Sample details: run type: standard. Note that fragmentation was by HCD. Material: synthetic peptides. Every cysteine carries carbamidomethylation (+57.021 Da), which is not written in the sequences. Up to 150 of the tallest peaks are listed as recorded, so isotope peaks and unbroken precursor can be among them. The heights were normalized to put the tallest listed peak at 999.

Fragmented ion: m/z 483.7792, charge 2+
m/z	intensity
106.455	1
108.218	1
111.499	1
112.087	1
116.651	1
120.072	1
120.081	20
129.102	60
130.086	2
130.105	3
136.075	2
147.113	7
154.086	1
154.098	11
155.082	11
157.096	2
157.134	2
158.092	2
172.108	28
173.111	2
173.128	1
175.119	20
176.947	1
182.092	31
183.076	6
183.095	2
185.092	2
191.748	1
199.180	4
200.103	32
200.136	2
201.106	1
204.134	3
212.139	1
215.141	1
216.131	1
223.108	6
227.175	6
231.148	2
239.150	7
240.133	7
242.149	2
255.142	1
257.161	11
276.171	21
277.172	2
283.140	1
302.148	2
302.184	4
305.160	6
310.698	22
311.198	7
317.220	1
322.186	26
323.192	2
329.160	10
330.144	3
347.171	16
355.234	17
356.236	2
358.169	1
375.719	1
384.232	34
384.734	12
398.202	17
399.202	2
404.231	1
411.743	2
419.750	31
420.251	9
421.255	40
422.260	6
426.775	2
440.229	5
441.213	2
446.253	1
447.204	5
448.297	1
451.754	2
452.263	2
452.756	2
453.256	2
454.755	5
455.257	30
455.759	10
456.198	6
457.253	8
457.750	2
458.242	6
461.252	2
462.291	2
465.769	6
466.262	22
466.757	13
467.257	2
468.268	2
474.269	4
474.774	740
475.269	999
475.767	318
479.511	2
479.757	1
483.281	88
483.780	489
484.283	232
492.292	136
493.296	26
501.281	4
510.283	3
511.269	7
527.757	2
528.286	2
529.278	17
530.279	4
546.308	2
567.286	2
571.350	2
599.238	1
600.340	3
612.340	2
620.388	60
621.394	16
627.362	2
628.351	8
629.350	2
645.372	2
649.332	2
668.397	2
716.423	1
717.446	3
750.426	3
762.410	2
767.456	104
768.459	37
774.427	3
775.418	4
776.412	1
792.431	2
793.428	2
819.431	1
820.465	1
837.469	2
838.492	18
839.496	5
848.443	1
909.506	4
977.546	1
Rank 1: QAFKAVFR
Probability correct: 0.99
PTMs: none | Monoisotopic mass: 965.5447 Da | Mass error: -0.9 ppm
Marked peaks: 175.119 [y(1) +R], 322.186 [y(2) +F], 421.255 [y(3) +V], 492.292 [y(4) +A], 620.388 [y(5) +K], 310.698 [y(5)(2+)], 767.456 [y(6) +F], 384.232 [y(6)(2+)], 838.492 [y(7) +A], 419.750 [y(7)(2+)], 200.103 [b(2) +QA], 347.171 [b(3) +F], 475.269 [b(4) +K], 546.308 [b(5) +A], 645.372 [b(6) +V], 158.092 [y(1)-NH3], 305.160 [y(2)-NH3], 404.231 [y(3)-NH3], 302.184 [y(5)-NH3(2+)], 750.426 [y(6)-NH3], 375.719 [y(6)-NH3(2+)], 182.092 [b(2)-H2O], 183.076 [b(2)-NH3], 329.160 [b(3)-H2O], 330.144 [b(3)-NH3], 457.253 [b(4)-H2O], 458.242 [b(4)-NH3], 529.278 [b(5)-NH3], 627.362 [b(6)-H2O], 628.351 [b(6)-NH3], 774.427 [b(7)-H2O], 775.418 [b(7)-NH3], 172.108 [a(2)], 474.774 [p-H2O(2+)], 483.780 [p(2+)], 276.171 [internal-FK], 112.087 [immonium R-NH3], 120.081 [immonium F], 173.111 [a(2) isotope], 183.095 [b(2)-H2O isotope], 201.106 [b(2) isotope], 277.172 [internal-FK isotope], 311.198 [y(5)(2+) isotope], 323.192 [y(2) isotope], 384.734 [y(6)(2+) isotope], 420.251 [y(7)(2+) isotope], 422.260 [y(3) isotope], 484.283 [p(2+) isotope], 493.296 [y(4) isotope], 530.279 [b(5)-NH3 isotope], 621.394 [y(5) isotope], 629.350 [b(6)-NH3 isotope], 768.459 [y(6) isotope], 839.496 [y(7) isotope]
Probable co-eluting peptide: RYSLELGK, charge 2, m/z 483.27; its peaks: 147.113 [y(1)], 204.134 [y(2)], 317.220 [y(3)], 649.332 [b(5)], 762.410 [b(6)], 819.431 [b(7)]